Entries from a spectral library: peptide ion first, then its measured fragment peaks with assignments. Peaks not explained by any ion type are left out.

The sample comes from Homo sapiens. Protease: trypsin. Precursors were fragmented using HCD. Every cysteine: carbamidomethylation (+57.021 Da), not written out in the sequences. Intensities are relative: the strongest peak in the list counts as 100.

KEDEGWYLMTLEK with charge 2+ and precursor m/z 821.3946
mz:129.103 int:100 y1-H2O+
mz:258.145 int:52 b2+
mz:490.287 int:49 y4+
mz:240.134 int:48 b2-H2O+
mz:897.476 int:43 y7+
mz:812.886 int:42 p-NH3++
mz:1384.648 int:42 y11+
mz:147.113 int:40 y1+
mz:276.156 int:36 y2+
mz:1140.578 int:35 y9+
mz:621.327 int:32 y5+
mz:1021.463 int:31 b8+
mz:1513.685 int:28 y12+
mz:734.417 int:28 y6+
mz:908.379 int:27 b7+
mz:373.173 int:26 b3+
mz:389.239 int:26 y3+
mz:1269.616 int:24 y10+
mz:130.087 int:21 y1-NH3+
mz:745.314 int:19 b6+
mz:1366.633 int:17 b11+
mz:1253.557 int:17 b10+
mz:1495.683 int:16 b12+
mz:812.390 int:16 p-H2O++
mz:1235.541 int:15 b10-H2O+
mz:1152.508 int:14 b9+
mz:502.216 int:13 b4+
mz:136.076 int:12 Imm-Y
mz:1083.565 int:12 y8+
mz:717.319 int:9 a6+
mz:328.170 int:8 internal LMT-H2O
mz:215.138 int:8 internal TL
mz:159.092 int:8 Imm-W
mz:355.163 int:8 b3-H2O+
mz:1348.629 int:7 b11-H2O+
mz:1004.440 int:6 b8-NH3+
mz:484.205 int:6 b4-H2O+
mz:241.118 int:6 b2-NH3+
mz:727.307 int:6 b6-H2O+
mz:356.145 int:6 b3-NH3+
mz:187.144 int:5 internal TL-CO
mz:993.464 int:5 a8+
mz:618.272 int:5 b10-H2O++
mz:243.134 int:5 internal LE
mz:474.220 int:5 a4+
mz:559.235 int:5 b5+
mz:1003.459 int:5 b8-H2O+
mz:488.178 int:4 internal DEGW
mz:485.191 int:4 b4-NH3+
mz:627.784 int:4 b10++ isotope
mz:603.312 int:4 y5-H2O+
mz:891.362 int:4 b7-NH3+
mz:627.278 int:4 b10++
mz:346.180 int:4 internal LMT
mz:344.182 int:3 internal TLE
mz:890.377 int:2 b7-H2O+
mz:511.237 int:2 b8++
mz:245.076 int:2 internal ED
mz:407.170 int:2 internal GWY
Confidence: near certain

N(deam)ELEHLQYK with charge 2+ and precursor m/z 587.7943
mz:245.078 int:100 b2+
mz:688.383 int:63 y5+
mz:217.083 int:58 a2+
mz:551.323 int:51 y4+
mz:310.178 int:48 y2+
mz:129.103 int:45 y1-H2O+
mz:817.425 int:34 y6+
mz:421.211 int:34 y3-NH3+
mz:147.114 int:33 y1+
mz:380.194 int:30 internal LEH
mz:420.227 int:29 y3-H2O+
mz:438.237 int:26 y3+
mz:130.087 int:26 y1-NH3+
mz:624.266 int:23 b5+
mz:110.072 int:22 Imm-H
mz:930.512 int:22 y7+
mz:136.077 int:22 Imm-Y
mz:251.152 int:20 internal HL
mz:737.350 int:20 b6+
mz:379.211 int:17 internal HLQ
mz:249.100 int:16 internal EH-H2O
mz:215.141 int:16 internal EL-CO
mz:344.695 int:16 y5++
mz:799.417 int:15 y6-H2O+
mz:243.135 int:14 internal EL
mz:865.412 int:14 b7+
mz:228.052 int:13 b2-NH3+
mz:465.758 int:12 y7++
mz:542.275 int:11 internal HLQY
mz:267.110 int:11 internal EH
mz:508.257 int:10 internal EHLQ
mz:292.168 int:10 y2-H2O+
mz:242.151 int:9 internal LQ
mz:358.163 int:8 b3+
mz:521.273 int:8 y8-H2O++
mz:606.255 int:7 b5-H2O+
mz:493.283 int:7 internal LEHL
mz:225.125 int:7 internal EL-H2O
mz:719.345 int:6 b6-H2O+
mz:223.157 int:6 internal HL-CO
mz:596.268 int:6 a5+
mz:848.378 int:6 b7-NH3+
mz:405.215 int:6 internal LQY
mz:292.132 int:5 internal QY
mz:227.068 int:5 b2-H2O+
mz:509.242 int:5 internal ELEH
mz:330.169 int:5 a3+
mz:607.246 int:5 b5-NH3+
mz:1028.479 int:4 b8+
mz:340.154 int:4 b3-H2O+
Confidence: near certain

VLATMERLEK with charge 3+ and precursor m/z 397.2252
mz:185.165 int:100 a2+
mz:805.424 int:64 y6+
mz:147.113 int:60 y1+
mz:906.470 int:57 y7+
mz:129.102 int:41 y1-H2O+
mz:130.086 int:39 y1-NH3+
mz:157.133 int:36 internal LA-CO
mz:674.383 int:34 y5+
mz:145.097 int:33 internal AT-CO
mz:489.259 int:26 y8++
mz:213.160 int:25 b2+
mz:977.507 int:24 y8+
mz:185.129 int:22 internal LA
mz:173.092 int:21 internal AT
mz:453.739 int:18 y7++
mz:104.052 int:13 Imm-M
mz:480.257 int:10 y8-H2O++
mz:286.175 int:9 internal LAT
mz:403.217 int:8 y6++
mz:536.798 int:6 y9-H2O++
mz:545.341 int:6 y4+
mz:155.081 int:4 internal AT-H2O
mz:276.155 int:4 y2+
mz:102.054 int:3 Imm-E
Confidence: near certain

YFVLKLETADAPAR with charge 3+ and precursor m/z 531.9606
mz:136.076 int:100 Imm-Y
mz:283.144 int:88 a2+
mz:414.246 int:51 y4+
mz:943.483 int:43 y9+
mz:536.293 int:36 y10++
mz:830.398 int:34 y8+
mz:120.081 int:34 Imm-F
mz:529.273 int:33 y5+
mz:311.139 int:32 b2+
mz:642.369 int:27 y12++
mz:701.357 int:24 y7+
mz:592.836 int:20 y11++
mz:600.310 int:18 y6+
mz:242.186 int:18 internal LK
mz:343.207 int:18 y3+
mz:715.903 int:17 y13++
mz:185.165 int:14 internal VL-CO
mz:1071.573 int:13 y10+
mz:175.119 int:11 y1+
mz:454.337 int:9 internal VLKL
mz:410.206 int:7 b3+
mz:247.143 int:6 internal FV
mz:213.159 int:6 internal VL
mz:219.148 int:6 internal FV-CO
mz:341.256 int:3 internal VLK
mz:326.181 int:3 y3-NH3+
mz:812.384 int:3 y8-H2O+
mz:633.862 int:3 y12-NH3++
mz:172.108 int:3 y3++
mz:355.272 int:3 internal LKL
mz:527.780 int:2 y10-NH3++
mz:633.360 int:2 y12-H2O++
mz:893.511 int:2 b7+
mz:472.274 int:2 internal KLET
mz:173.092 int:2 internal TA
mz:240.136 int:2 internal APA
mz:243.132 int:1 internal LE
mz:246.157 int:1 y2+
mz:187.071 int:1 internal AD
Confidence: near certain